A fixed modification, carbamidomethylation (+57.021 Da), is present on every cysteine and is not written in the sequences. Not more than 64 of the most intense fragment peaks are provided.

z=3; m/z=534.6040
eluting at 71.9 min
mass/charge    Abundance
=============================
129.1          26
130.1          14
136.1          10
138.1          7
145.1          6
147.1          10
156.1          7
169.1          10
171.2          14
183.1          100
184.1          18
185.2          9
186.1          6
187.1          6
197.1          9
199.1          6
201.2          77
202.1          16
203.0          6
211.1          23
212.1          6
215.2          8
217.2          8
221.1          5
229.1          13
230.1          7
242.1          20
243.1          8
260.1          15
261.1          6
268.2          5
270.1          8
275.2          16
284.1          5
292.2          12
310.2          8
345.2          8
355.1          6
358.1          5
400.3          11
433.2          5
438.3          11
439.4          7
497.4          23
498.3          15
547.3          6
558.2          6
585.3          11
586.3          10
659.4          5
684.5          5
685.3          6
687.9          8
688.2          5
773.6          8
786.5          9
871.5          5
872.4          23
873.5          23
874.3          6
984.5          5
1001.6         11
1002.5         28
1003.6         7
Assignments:
147.1 y1
275.2 y2
138.1 y2++
438.3 y3
585.3 y4
684.5 y5
872.4 y7
1001.6 y8
229.1 b2
129.1 y1-H2O
984.5 y8-NH3
211.1 b2-H2O
268.2 b3-H2O
355.1 b4-H2O
400.3 b8-H2O++
201.2 a2
345.2 a4
136.1 imm(Y)
Rank 1: EVGSDIESTVFYKK
Conf.: 99%
Alternative assignments: none close
PTMs: none
Mass error: -5.2 ppm
From protein: 14-3-3 domain-containing protein (AB1Y20_020595, A0AB34JYH1)
Organism: Prymnesium parvum
Neutral mass: 1600.790 Da

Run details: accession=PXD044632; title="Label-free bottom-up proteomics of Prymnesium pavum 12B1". The sample was prepared from Prymnesium parvum. Sample conditions: strain: 12B1; material: lyophilized cell pellet; extract: tryptic peptides (urea/SDS lysate). The protein sample was treated with trypsin for digestion. Setup: Orbitrap Fusion, HCD. Fragment tolerance: 0.5 m/z.